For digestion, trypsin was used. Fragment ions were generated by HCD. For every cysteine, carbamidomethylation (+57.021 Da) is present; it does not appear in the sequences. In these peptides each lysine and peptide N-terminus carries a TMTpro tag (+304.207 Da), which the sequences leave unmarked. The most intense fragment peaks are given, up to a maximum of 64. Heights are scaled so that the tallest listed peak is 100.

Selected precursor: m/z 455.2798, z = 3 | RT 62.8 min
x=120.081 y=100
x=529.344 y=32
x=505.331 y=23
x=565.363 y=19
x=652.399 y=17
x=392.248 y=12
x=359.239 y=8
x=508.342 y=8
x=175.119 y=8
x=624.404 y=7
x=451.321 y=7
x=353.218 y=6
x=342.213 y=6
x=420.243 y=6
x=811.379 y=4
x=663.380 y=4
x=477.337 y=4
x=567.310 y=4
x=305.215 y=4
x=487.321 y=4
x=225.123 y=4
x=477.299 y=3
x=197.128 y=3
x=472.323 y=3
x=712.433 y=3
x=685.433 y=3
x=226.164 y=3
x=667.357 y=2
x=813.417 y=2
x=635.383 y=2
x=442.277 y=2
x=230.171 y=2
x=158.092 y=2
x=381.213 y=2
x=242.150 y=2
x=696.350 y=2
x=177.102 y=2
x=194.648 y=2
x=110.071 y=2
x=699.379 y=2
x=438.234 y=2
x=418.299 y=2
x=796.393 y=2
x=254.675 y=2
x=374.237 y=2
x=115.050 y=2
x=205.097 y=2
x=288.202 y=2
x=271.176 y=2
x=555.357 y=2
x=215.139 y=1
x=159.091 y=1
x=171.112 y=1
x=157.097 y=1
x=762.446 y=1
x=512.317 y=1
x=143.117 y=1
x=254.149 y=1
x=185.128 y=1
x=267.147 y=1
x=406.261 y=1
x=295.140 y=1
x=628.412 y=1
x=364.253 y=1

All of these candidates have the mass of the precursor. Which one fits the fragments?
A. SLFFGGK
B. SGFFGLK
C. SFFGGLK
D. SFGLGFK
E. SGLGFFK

Choice A, SLFFGGK.

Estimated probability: 0.95
Fragment ions: 451.321 = y(1) +K | 226.164 = y(1)++ | 508.342 = y(2) +G | 254.675 = y(2)++ | 565.363 = y(3) +G | 712.433 = y(4) +F | 392.248 = b(1) +S | 505.331 = b(2) +L | 652.399 = b(3) +F | 487.321 = b(2)-H2O | 364.253 = a(1) | 477.337 = a(2) | 624.404 = a(3) | 115.050 = int. GG | 177.102 = int. FG-CO | 205.097 = int. FG | 120.081 = Imm-F | 305.215 = intact tag